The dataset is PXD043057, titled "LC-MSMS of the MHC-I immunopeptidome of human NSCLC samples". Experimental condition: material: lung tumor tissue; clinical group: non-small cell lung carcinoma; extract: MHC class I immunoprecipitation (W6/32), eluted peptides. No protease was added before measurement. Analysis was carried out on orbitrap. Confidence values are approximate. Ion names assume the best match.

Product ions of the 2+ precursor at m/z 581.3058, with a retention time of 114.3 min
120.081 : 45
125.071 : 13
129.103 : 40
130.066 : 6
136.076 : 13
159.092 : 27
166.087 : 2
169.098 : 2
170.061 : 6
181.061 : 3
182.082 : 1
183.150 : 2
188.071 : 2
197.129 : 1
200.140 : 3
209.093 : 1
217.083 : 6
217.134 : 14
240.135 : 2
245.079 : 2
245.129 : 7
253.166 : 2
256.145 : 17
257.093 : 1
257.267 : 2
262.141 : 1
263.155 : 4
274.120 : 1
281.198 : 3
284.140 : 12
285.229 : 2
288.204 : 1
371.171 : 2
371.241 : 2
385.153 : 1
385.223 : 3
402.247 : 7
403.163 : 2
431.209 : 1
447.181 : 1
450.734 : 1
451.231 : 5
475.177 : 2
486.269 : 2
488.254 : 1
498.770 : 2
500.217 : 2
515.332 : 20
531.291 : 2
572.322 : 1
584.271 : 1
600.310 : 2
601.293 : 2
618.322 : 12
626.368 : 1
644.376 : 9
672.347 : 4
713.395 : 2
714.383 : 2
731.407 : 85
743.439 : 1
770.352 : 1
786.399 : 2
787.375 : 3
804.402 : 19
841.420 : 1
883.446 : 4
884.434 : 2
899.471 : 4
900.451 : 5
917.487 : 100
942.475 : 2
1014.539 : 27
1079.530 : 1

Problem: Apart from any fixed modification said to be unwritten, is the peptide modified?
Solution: No, none to report.

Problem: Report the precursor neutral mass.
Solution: Neutral mass = 2 × (m/z − 1.00728) = 1160.597 Da.

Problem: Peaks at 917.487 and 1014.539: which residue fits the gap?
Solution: Spacing 97.052 -> proline (P), residue mass 97.053.

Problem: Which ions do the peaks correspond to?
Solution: 120.08 -> imm. F; 159.09 -> imm. W; 217.08 -> internal SE; 217.13 -> a2; 245.13 -> b2; 256.15 -> internal PW-CO; 274.12 -> internal WS; 284.14 -> internal PW; 371.17 -> internal PWS; 385.15 -> internal WSE-H2O; 385.22 -> y3-NH3; 402.25 -> y3; 403.16 -> internal WSE; 431.21 -> b3; 450.73 -> y7-NH3++; 486.27 -> internal SEIR; 498.77 -> y8-H2O++; 500.22 -> internal PWSE; 515.33 -> y4; 626.37 -> y5-H2O; 644.38 -> y5; 713.40 -> y6-H2O; 714.38 -> y6-NH3; 731.41 -> y6; 899.47 -> y7-H2O; 917.49 -> y7; 1014.54 -> y8

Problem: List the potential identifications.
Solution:
* FPWSEIRNI 99%

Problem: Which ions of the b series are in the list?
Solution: b2 and b3.